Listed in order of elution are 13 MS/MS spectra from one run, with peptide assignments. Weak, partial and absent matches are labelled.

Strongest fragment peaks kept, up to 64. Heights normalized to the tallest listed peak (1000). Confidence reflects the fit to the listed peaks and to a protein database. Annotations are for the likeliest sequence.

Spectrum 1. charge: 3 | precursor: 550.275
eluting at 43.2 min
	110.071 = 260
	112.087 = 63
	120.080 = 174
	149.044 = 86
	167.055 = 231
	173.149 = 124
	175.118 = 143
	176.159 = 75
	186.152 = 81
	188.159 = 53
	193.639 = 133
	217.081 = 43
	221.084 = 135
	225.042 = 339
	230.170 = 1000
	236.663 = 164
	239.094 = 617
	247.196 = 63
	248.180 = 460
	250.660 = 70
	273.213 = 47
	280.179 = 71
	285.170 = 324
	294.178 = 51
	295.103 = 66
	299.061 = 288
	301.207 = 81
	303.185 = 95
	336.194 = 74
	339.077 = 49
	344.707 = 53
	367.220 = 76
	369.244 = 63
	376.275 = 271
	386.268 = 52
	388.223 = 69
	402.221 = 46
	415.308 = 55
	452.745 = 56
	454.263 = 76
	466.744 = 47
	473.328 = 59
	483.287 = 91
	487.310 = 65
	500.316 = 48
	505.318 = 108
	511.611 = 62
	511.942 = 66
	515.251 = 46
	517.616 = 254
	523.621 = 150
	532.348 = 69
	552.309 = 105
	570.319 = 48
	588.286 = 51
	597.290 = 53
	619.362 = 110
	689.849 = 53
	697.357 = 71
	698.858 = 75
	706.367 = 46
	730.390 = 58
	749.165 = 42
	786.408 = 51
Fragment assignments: 376.275 y(1)+ | 505.318 y(2)+ | 619.362 y(3)+ | 386.268 b(1)+ | 193.639 b(1)++ | 500.316 b(2)+ | 250.660 b(2)++ | 294.178 b(3)++ | 487.310 y(2)-H2O+ | 730.390 y(4)-H2O+ | 483.287 b(2)-NH3+ | 570.319 b(3)-NH3+ | 285.170 b(3)-H2O++ | 402.221 b(5)-H3PO4++ | 466.744 b(6)-H3PO4++ | 588.286 b(8)-H3PO4++ | 517.616 precursor-H3PO4+++ | 112.087 R-NH3 immonium | 120.080 F immonium | 230.170 tag ion
Call: (+229.16)-RNSFS(+79.97)ENEK(+229.16) (moderate, 65%); (+229.16)-RNS(+79.97)FSENEK(+229.16) (very low, 30%)

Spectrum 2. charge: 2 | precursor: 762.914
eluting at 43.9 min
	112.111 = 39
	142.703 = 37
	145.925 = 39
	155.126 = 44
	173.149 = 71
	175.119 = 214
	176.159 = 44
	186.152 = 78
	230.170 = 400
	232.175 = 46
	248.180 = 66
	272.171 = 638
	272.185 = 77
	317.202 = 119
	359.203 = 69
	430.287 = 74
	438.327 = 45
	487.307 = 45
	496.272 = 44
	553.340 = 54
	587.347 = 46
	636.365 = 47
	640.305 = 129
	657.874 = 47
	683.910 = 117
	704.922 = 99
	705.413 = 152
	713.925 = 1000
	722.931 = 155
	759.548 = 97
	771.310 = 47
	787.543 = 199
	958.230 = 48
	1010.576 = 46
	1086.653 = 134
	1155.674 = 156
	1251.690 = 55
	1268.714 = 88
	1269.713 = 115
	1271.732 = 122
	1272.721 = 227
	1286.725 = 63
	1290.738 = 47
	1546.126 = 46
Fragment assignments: 175.119 y(1)+ | 272.171 y(2)+ | 317.202 b(1)+ | 430.287 b(2)+ | 787.543 b(3)+ | 1086.653 b(6)+ | 640.305 y(6)-H3PO4+ | 1155.674 b(7)-H3PO4+ | 759.548 a(3)+ | 713.925 precursor-H3PO4++ | 230.170 tag ion
Call: (+229.16)-SIK(+229.16)PSDS(+79.97)PR (high, 95%)

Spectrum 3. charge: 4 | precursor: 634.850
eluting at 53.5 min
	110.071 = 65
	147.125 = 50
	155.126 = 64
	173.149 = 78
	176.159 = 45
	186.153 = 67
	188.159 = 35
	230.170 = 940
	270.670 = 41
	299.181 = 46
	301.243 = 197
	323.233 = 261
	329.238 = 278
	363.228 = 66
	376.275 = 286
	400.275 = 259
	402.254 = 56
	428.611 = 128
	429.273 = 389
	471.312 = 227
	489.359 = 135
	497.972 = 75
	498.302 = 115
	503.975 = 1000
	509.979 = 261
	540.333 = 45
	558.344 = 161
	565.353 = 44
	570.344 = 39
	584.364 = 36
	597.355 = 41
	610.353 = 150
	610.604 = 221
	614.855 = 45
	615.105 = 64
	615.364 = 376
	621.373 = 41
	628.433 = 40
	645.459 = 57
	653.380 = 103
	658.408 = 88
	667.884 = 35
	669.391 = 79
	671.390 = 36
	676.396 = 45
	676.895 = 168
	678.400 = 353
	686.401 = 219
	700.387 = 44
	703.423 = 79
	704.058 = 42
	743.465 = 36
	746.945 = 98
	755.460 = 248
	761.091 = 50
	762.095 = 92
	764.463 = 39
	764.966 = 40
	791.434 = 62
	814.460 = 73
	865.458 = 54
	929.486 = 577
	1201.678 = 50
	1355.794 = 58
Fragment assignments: 376.275 y(1)+ | 489.359 y(2)+ | 645.459 y(3)+ | 323.233 y(3)++ | 429.273 y(5)++ | 329.238 b(1)+ | 400.275 b(2)+ | 471.312 b(3)+ | 558.344 b(4)+ | 615.364 b(5)+ | 686.401 b(6)+ | 814.460 b(7)+ | 929.486 b(8)+ | 628.433 y(3)-NH3+ | 743.465 y(4)-NH3+ | 755.460 y(9)-H3PO4++ | 540.333 b(4)-H2O+ | 597.355 b(5)-H2O+ | 791.434 b(12)-H3PO4++ | 301.243 a(1)+ | 658.408 a(6)+ | 610.353 precursor-H3PO4++++ | 230.170 tag ion | 610.604 precursor-H3PO4++++ M+1
Call: (+229.16)-VAASGAQDPEK(+229.16)S(+79.97)PDRLK(+229.16) (very high, 99%)

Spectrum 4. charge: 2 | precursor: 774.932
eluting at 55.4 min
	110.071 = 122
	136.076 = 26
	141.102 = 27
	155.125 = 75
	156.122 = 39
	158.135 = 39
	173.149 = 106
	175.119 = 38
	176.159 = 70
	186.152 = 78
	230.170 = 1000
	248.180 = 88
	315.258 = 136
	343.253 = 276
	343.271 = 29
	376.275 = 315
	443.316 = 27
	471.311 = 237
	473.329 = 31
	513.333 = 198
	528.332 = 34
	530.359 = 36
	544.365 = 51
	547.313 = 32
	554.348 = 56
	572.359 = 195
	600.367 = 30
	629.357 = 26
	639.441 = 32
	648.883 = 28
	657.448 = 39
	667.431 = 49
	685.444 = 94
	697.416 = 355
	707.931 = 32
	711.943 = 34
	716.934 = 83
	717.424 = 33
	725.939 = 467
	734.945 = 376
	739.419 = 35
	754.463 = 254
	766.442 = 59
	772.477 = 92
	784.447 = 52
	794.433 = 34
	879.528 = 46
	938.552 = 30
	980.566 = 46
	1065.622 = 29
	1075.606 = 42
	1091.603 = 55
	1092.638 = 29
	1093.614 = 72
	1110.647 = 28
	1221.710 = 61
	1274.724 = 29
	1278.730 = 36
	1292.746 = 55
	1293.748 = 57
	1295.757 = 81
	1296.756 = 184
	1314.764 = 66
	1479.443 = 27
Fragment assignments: 376.275 y(1)+ | 513.333 y(2)+ | 600.367 y(3)+ | 697.416 y(4)+ | 343.253 b(1)+ | 471.311 b(2)+ | 572.359 b(3)+ | 685.444 b(4)+ | 766.442 y(5)-H3PO4+ | 879.528 y(6)-H3PO4+ | 980.566 y(7)-H3PO4+ | 554.348 b(3)-H2O+ | 667.431 b(4)-H2O+ | 754.463 b(5)-H3PO4+ | 938.552 b(7)-H3PO4+ | 1075.606 b(8)-H3PO4+ | 315.258 a(1)+ | 443.316 a(2)+ | 544.365 a(3)+ | 657.448 a(4)+ | 725.939 precursor-H3PO4++ | 110.071 H immonium | 230.170 tag ion
Call: (+229.16)-LQTLS(+79.97)PSHK(+229.16) (very high, 99%)

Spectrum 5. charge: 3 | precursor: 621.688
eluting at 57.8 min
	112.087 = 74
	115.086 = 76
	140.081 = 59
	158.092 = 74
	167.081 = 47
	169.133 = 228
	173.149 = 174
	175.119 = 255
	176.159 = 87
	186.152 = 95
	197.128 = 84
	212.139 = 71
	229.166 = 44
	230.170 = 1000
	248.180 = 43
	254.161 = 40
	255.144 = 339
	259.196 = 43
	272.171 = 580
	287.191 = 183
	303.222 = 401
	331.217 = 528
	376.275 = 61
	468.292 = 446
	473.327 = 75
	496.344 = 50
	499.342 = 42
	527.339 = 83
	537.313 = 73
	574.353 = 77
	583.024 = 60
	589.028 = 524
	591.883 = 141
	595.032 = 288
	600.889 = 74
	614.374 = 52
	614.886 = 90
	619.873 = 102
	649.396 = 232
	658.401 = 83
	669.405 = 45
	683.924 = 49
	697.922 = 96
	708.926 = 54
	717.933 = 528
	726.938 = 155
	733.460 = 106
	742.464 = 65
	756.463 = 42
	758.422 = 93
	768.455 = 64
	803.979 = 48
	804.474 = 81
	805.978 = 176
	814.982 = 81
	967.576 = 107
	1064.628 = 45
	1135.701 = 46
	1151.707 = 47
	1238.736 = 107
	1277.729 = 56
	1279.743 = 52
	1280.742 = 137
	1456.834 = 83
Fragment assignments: 175.119 y(1)+ | 272.171 y(2)+ | 468.292 y(4)+ | 331.217 b(1)+ | 527.339 b(3)+ | 614.374 b(4)+ | 758.422 b(6)+ | 614.886 b(8)++ | 158.092 y(1)-NH3+ | 254.161 y(2)-H2O+ | 255.144 y(2)-NH3+ | 537.313 y(5)-H3PO4+ | 1151.707 y(9)-H3PO4+ | 1238.736 y(10)-H3PO4+ | 619.873 y(10)-H3PO4++ | 669.405 y(11)-H3PO4++ | 717.933 y(12)-H3PO4++ | 649.396 b(9)-H3PO4++ | 697.922 b(10)-H3PO4++ | 303.222 a(1)+ | 499.342 a(3)+ | 589.028 precursor-H3PO4+++ | 169.133 internal PV-CO | 197.128 internal PV | 112.087 R-NH3 immonium | 230.170 tag ion
Call: (+229.16)-TPVSGSLK(+229.16)S(+79.97)PVPR (very high, 99%)

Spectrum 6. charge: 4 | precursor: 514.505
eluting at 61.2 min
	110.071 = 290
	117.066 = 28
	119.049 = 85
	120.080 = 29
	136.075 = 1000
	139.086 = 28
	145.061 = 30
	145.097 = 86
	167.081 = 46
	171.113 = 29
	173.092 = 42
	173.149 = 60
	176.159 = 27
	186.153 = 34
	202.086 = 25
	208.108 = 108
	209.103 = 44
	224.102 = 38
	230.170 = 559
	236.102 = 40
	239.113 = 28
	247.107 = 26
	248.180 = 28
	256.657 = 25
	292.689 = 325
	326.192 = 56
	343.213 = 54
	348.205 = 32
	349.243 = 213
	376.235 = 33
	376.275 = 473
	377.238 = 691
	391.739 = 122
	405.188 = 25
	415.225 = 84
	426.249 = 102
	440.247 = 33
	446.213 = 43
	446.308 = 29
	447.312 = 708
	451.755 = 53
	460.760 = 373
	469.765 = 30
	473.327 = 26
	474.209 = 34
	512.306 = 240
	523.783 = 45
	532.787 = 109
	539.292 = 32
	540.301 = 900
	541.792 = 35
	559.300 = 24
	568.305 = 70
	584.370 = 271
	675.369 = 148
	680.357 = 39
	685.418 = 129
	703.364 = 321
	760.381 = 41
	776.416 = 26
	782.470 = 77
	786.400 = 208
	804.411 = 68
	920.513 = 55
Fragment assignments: 376.275 y(1)+ | 447.312 y(2)+ | 584.370 y(3)+ | 292.689 y(3)++ | 685.418 y(4)+ | 343.213 y(4)++ | 782.470 y(5)+ | 391.739 y(5)++ | 377.238 b(1)+ | 540.301 b(2)+ | 703.364 b(3)+ | 804.411 b(4)+ | 426.249 y(6)-H3PO4++ | 469.765 y(7)-H3PO4++ | 541.792 y(9)-H3PO4++ | 786.400 b(4)-H2O+ | 349.243 a(1)+ | 512.306 a(2)+ | 675.369 a(3)+ | 776.416 a(4)+ | 117.066 internal GS-CO | 145.061 internal GS | 145.097 internal TA-CO | 173.092 internal TA | 209.103 internal HA | 239.113 internal TH | 110.071 H immonium | 120.080 F immonium | 136.075 Y immonium | 230.170 tag ion
Call: (+229.16)-FYYTAGSSS(+79.97)PTHAK(+229.16) (high, 95%)

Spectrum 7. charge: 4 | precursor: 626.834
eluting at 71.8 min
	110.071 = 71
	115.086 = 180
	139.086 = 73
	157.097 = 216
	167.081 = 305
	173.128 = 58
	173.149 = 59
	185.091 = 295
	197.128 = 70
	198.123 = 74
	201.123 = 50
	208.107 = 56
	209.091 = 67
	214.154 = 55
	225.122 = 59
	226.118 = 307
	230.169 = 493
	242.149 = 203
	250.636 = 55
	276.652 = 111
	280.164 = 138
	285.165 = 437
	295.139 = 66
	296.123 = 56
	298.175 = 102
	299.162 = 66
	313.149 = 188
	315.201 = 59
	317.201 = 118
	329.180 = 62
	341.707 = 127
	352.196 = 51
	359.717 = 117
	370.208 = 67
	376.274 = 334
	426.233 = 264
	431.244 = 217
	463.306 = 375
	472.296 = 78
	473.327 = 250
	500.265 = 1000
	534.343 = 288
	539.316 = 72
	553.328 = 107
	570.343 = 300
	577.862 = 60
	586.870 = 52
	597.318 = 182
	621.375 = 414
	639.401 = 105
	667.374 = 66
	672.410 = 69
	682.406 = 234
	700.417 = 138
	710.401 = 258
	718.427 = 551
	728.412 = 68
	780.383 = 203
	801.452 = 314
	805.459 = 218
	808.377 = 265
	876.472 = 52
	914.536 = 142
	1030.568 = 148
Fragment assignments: 376.274 y(1)+ | 463.306 y(2)+ | 534.343 y(3)+ | 621.375 y(4)+ | 718.427 y(5)+ | 359.717 y(5)++ | 805.459 y(6)+ | 1030.568 y(8)+ | 317.201 b(1)+ | 431.244 b(2)+ | 808.377 b(5)+ | 700.417 y(5)-H2O+ | 500.265 b(3)-H3PO4+ | 597.318 b(4)-H3PO4+ | 710.401 b(5)-H3PO4+ | 780.383 a(5)+ | 157.097 internal PS-CO | 167.081 internal PS-H2O | 173.128 internal SI-CO | 185.091 internal PS | 198.123 internal QP-CO | 201.123 internal SI | 214.154 internal IQ-CO | 226.118 internal QP | 242.149 internal IQ | 280.164 internal LPS-H2O | 295.139 internal PQS-H2O | 298.175 internal LPS | 313.149 internal PQS | 329.180 internal SIQ | 370.208 internal QLQ | 426.233 internal PSIQ | 539.316 internal PSIQL | 667.374 internal PSIQLQ | 230.169 tag ion
Call: (+229.16)-SNS(+79.97)PLPSIQLQPQSPSASK(+229.16) (very high, 99%)

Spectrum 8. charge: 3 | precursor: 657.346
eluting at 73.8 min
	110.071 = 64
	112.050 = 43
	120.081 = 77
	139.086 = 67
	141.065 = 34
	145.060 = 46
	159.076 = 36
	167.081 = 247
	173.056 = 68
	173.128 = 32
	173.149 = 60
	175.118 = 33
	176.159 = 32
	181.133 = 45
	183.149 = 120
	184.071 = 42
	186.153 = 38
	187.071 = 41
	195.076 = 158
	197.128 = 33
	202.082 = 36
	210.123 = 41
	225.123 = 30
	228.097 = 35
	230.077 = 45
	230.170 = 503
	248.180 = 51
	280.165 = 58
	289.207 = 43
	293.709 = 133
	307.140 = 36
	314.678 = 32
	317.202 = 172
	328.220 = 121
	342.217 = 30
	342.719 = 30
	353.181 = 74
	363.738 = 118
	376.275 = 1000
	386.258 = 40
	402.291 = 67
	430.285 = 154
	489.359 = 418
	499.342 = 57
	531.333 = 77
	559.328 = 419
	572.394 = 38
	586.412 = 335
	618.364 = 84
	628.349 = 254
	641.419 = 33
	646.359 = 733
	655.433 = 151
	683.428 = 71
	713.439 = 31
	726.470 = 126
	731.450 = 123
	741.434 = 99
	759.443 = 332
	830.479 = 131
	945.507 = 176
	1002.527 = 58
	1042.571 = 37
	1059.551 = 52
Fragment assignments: 376.275 y(1)+ | 489.359 y(2)+ | 586.412 y(3)+ | 293.709 y(3)++ | 317.202 b(1)+ | 430.285 b(2)+ | 559.328 b(3)+ | 646.359 b(4)+ | 759.443 b(5)+ | 830.479 b(6)+ | 945.507 b(7)+ | 1002.527 b(8)+ | 1059.551 b(9)+ | 655.433 y(4)-H3PO4+ | 328.220 y(4)-H3PO4++ | 726.470 y(5)-H3PO4+ | 363.738 y(5)-H3PO4++ | 1042.571 y(9)-H3PO4+ | 628.349 b(4)-H2O+ | 741.434 b(5)-H2O+ | 289.207 a(1)+ | 402.291 a(2)+ | 531.333 a(3)+ | 618.364 a(4)+ | 731.450 a(5)+ | 141.065 internal SA-H2O | 145.060 internal GS | 159.076 internal SA | 173.056 internal DG | 184.071 internal GGS-H2O | 187.071 internal AD | 202.082 internal GGS | 230.077 internal DGG | 230.170 tag ion
Call: (+229.16)-SLESLADGGSAS(+79.97)PIK(+229.16) (very high, 99%)

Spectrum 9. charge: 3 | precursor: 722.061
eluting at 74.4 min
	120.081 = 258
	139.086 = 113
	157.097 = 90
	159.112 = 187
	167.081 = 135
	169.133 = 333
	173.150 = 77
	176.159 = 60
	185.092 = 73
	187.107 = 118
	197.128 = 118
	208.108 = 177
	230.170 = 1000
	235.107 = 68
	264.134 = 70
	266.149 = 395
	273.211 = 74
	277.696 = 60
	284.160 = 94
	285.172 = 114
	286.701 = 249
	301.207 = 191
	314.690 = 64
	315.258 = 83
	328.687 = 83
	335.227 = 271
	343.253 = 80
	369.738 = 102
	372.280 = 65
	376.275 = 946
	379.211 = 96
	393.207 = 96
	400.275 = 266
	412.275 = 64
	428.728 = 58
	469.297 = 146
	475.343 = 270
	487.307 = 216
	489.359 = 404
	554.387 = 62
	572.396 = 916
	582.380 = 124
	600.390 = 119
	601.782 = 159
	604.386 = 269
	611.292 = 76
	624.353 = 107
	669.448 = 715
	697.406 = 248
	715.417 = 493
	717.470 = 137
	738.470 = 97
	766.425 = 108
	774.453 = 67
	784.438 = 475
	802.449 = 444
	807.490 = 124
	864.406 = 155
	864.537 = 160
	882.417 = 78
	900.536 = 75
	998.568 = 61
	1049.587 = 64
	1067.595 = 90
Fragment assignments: 376.275 y(1)+ | 475.343 y(2)+ | 572.396 y(3)+ | 286.701 y(3)++ | 669.448 y(4)+ | 335.227 y(4)++ | 301.207 b(1)+ | 400.275 b(2)+ | 487.307 b(3)+ | 600.390 b(4)+ | 715.417 b(5)+ | 802.449 b(6)+ | 998.568 b(8)+ | 554.387 y(3)-H2O+ | 738.470 y(5)-H3PO4+ | 369.738 y(5)-H3PO4++ | 469.297 b(3)-H2O+ | 582.380 b(4)-H2O+ | 697.406 b(5)-H2O+ | 784.438 b(6)-H2O+ | 1067.595 b(9)-H2O+ | 273.211 a(1)+ | 372.280 a(2)+ | 774.453 a(6)+ | 157.097 internal VG | 159.112 internal VS-CO | 167.081 internal SP-H2O | 169.133 internal PV-CO | 185.092 internal SP | 187.107 internal VS | 197.128 internal PV | 266.149 internal SPV-H2O | 284.160 internal SPV | 230.170 tag ion
Call: (+229.16)-AVSLDSPVSVGSS(+79.97)PPVK(+229.16) (moderate, 65%); (+229.16)-AVSLDSPVS(+79.97)VGSSPPVK(+229.16) (very low, 25%)

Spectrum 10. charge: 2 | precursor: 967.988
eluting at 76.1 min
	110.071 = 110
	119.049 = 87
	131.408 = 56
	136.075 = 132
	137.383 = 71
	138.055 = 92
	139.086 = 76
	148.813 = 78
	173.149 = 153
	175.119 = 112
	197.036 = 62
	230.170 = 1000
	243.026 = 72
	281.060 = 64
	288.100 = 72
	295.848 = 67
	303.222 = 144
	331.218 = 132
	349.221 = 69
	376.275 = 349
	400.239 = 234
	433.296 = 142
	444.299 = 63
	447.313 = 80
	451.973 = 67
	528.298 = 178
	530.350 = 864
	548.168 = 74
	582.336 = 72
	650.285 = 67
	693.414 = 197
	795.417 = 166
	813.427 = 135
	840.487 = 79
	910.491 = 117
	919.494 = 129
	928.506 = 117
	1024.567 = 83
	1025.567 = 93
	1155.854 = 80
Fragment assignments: 376.275 y(1)+ | 433.296 y(2)+ | 530.350 y(3)+ | 693.414 y(4)+ | 840.487 y(5)+ | 1024.567 y(7)+ | 331.218 b(1)+ | 400.239 b(2)-H3PO4+ | 528.298 b(3)-H3PO4+ | 813.427 b(6)-H3PO4+ | 303.222 a(1)+ | 136.075 Y immonium | 230.170 tag ion | 1025.567 y(7)+ M+1
Call: (+229.16)-TS(+79.97)QLGDSPFYPGK(+229.16) (very high, 98%)

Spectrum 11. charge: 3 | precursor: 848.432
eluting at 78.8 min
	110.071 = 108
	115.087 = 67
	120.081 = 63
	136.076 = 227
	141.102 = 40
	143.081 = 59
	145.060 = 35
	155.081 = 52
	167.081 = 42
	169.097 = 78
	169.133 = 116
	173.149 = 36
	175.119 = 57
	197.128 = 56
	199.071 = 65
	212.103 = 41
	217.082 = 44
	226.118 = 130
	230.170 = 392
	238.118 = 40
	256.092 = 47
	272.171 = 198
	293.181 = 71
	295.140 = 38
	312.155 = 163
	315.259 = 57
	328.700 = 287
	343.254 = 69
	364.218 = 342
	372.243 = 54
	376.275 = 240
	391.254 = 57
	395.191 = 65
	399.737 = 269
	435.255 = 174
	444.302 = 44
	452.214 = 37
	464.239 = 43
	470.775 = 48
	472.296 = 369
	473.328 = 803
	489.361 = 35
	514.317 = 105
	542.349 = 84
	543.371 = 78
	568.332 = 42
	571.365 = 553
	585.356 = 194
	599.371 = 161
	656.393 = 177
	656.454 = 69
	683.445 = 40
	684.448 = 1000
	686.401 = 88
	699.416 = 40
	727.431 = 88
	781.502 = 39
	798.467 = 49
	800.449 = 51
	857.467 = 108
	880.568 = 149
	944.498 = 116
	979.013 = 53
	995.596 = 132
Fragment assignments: 376.275 y(1)+ | 473.328 y(2)+ | 343.254 b(1)+ | 472.296 b(2)+ | 571.365 b(3)+ | 684.448 b(4)+ | 781.502 b(5)+ | 880.568 b(6)+ | 995.596 b(7)+ | 542.349 y(3)-H3PO4+ | 312.155 y(3)-NH3++ | 599.371 y(4)-H3PO4+ | 686.401 y(5)-H3PO4+ | 800.449 y(6)-H3PO4+ | 857.467 y(7)-H3PO4+ | 944.498 y(8)-H3PO4+ | 315.259 a(1)+ | 444.302 a(2)+ | 543.371 a(3)+ | 656.454 a(4)+ | 145.060 internal SG | 169.133 internal PV-CO | 197.128 internal PV | 199.071 internal DT-H2O | 217.082 internal DT | 136.076 Y immonium | 230.170 tag ion
Call: (+229.16)-IEVLPVDTGAGGYSGNSGS(+79.97)PK(+229.16) (very high, 99%)

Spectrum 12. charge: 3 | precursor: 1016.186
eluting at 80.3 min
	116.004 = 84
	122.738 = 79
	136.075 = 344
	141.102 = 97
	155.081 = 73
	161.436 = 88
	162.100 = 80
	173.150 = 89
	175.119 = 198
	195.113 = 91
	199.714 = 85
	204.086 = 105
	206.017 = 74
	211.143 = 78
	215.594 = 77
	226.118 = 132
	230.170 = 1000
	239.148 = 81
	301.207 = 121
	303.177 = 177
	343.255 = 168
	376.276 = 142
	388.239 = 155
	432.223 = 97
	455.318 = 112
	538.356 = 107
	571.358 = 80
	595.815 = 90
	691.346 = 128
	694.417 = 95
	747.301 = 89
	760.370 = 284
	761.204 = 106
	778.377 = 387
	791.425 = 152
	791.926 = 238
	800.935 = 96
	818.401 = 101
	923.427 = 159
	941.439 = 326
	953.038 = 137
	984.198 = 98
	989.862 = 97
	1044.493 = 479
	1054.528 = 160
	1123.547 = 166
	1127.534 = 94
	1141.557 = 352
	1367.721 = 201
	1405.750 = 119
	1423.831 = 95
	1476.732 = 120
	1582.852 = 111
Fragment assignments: 175.119 y(1)+ | 303.177 y(2)+ | 432.223 y(3)+ | 818.401 y(7)+ | 1044.493 y(9)+ | 301.207 b(1)+ | 388.239 b(2)+ | 691.346 b(5)+ | 778.377 b(6)+ | 941.439 b(7)+ | 1054.528 b(8)+ | 1141.557 b(9)+ | 1367.721 b(11)+ | 1127.534 y(10)-H3PO4+ | 791.425 y(12)-H3PO4++ | 760.370 b(6)-H2O+ | 923.427 b(7)-H2O+ | 1123.547 b(9)-H2O+ | 953.038 b(14)-H3PO4++ | 211.143 internal LP | 455.318 internal PK(+229.16) | 136.075 Y immonium | 230.170 tag ion | 791.926 y(12)-H3PO4++ M+1
Call: (+229.16)-ASSESSYLSILPK(+229.16)T(+79.97)PEGISEEQR (very high, 99%)

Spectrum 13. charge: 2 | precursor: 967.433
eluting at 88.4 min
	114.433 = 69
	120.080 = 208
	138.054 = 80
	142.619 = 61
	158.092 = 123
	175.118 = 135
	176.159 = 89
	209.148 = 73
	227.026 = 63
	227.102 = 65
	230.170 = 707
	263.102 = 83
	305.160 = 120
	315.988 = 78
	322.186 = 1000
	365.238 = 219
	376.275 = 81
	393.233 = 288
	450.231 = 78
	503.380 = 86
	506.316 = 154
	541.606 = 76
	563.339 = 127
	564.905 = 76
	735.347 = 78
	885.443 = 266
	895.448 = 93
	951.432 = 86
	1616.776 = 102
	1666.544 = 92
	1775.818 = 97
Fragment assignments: 175.118 y(1)+ | 322.186 y(2)+ | 885.443 y(7)+ | 393.233 b(1)+ | 506.316 b(2)+ | 563.339 b(3)+ | 158.092 y(1)-NH3+ | 305.160 y(2)-NH3+ | 365.238 a(1)+ | 263.102 internal FD | 120.080 F immonium | 230.170 tag ion
Call: (+229.16)-YLGGS(+79.97)M(+15.99)DLSTFDFR (high, 90%)

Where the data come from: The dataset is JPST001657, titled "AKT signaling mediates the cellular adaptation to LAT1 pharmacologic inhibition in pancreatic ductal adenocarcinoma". This sample is of Homo sapiens origin. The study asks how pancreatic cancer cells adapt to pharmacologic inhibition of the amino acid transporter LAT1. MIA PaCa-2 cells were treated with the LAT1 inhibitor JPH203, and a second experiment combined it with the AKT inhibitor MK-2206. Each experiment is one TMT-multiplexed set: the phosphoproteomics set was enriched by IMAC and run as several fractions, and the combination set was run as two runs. Digestion protease: trypsin. Measurements were performed with Q Exactive as the instrument.